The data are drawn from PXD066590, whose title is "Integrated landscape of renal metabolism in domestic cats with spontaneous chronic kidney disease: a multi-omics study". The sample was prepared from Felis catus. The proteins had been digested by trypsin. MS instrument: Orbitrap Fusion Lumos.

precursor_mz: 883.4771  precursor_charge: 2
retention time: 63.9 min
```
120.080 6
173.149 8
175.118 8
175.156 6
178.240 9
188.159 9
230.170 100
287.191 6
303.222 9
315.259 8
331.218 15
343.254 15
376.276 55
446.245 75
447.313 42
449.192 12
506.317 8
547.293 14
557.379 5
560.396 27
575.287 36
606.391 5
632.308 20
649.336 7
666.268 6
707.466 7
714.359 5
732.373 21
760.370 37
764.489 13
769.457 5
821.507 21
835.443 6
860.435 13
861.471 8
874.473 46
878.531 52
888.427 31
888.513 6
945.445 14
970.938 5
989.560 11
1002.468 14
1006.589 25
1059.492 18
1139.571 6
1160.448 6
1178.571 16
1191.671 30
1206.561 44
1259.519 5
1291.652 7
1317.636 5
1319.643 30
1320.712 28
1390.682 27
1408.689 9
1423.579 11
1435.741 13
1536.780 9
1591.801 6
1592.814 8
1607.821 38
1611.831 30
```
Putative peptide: (+229.16)-TDEGQQGGGFLAK(+229.16) - almost certain, 99%
Molecular formula: C71[13C]8H126N18[15N]2O25
Theoretical neutral mass: 1764.9412 Da
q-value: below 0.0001
Protein match: Cubilin (CUBN, A0ABI7YTC7)
Protein positions: 1258-1270
Organism: Felis catus
Precursor neutral mass: 1764.940 Da
Order not fixed by the main ion series: none
Interpreted peaks:
- y1, 376.276
- y2, 447.313
- y3, 560.396
- y4, 707.466
- y5, 764.489
- y6, 821.507
- y7, 878.531
- y8, 1006.589
- y10, 1191.671
- y11, 1320.712
- y12, 1435.741
- b1, 331.218
- b2, 446.245
- b3, 575.287
- b4, 632.308
- b5, 760.370
- b6, 888.427
- b7, 945.445
- b8, 1002.468
- b9, 1059.492
- b10, 1206.561
- b11, 1319.643
- b12, 1390.682
- y8-17, 989.560
- a1, 303.222
- a3, 547.293
- a5, 732.373
- a6, 860.435
- a10, 1178.571
- a11, 1291.652
- parent-18(2+), 874.473
- F immonium, 120.080
- cleaved tag, 230.170